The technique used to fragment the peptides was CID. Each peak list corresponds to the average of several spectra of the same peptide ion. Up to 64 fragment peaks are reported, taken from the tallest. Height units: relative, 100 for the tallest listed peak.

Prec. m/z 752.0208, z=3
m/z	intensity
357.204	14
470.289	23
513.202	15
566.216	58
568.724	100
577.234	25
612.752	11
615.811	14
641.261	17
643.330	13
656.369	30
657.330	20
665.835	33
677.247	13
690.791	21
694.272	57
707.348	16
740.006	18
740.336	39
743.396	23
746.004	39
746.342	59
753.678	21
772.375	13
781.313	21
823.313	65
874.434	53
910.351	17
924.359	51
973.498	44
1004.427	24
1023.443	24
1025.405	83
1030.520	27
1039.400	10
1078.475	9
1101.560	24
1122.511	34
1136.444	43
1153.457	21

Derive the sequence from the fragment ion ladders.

At charge 3+, a precursor m/z of 752.0208 gives a neutral mass of 2253.041 Da.

y series, read from the C-terminus, beginning at water plus a proton (19.018):
y? 566.216: +547.198 = a gap, left open
y? 694.272: +128.056 = Q
y? 823.313: +129.041 = E
y? 924.359: +101.046 = T
y? 1025.405: +101.046 = T
y? 1153.457: +128.052 = Q
Remaining mass between the last y ion and MH+: 1100.59 = a gap, left open

b ions: N-terminus first, starting mass one proton (1.007):
b? 357.204: +356.197 = a gap, left open
b? 470.289: +113.085 = L/I
b? 656.369: +186.080 = W
b? 743.396: +87.027 = S
b? 874.434: +131.038 = M
b? 973.498: +99.064 = V
b? 1030.520: +57.022 = G
b? 1101.560: +71.040 = A

From these steps alone: (356.197 Da)LWSMVGAQTTEQ(547.198 Da). Any L could be I.

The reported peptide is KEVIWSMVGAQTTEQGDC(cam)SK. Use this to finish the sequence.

KEV accounts for the 356.197 gap (calc. 356.206).
GDC(cam)SK accounts for the 547.198 gap (calc. 547.206).
Its calculated mass is 2253.041 Da, and the precursor gives 2253.041.

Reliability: 99%
Peak assignments: [(357.204, "b3"), (470.289, "b4"), (513.202, "y9^2"), (566.216, "y5"), (568.724, "y10-NH3^2"), (577.234, "y10^2"), (612.752, "y11^2"), (641.261, "y12^2"), (656.369, "b5"), (657.330, "b12-NH3^2"), (665.835, "b12^2"), (677.247, "y6-NH3"), (690.791, "y13^2"), (694.272, "y6"), (707.348, "b13-H2O^2"), (743.396, "b6"), (746.004, "precursor-H2O^3"), (746.342, "precursor-NH3^3"), (772.375, "b14-NH3^2"), (823.313, "y7"), (874.434, "b7"), (924.359, "y8"), (973.498, "b8"), (1025.405, "y9"), (1030.520, "b9"), (1101.560, "b10"), (1136.444, "y10-NH3"), (1153.457, "y10")]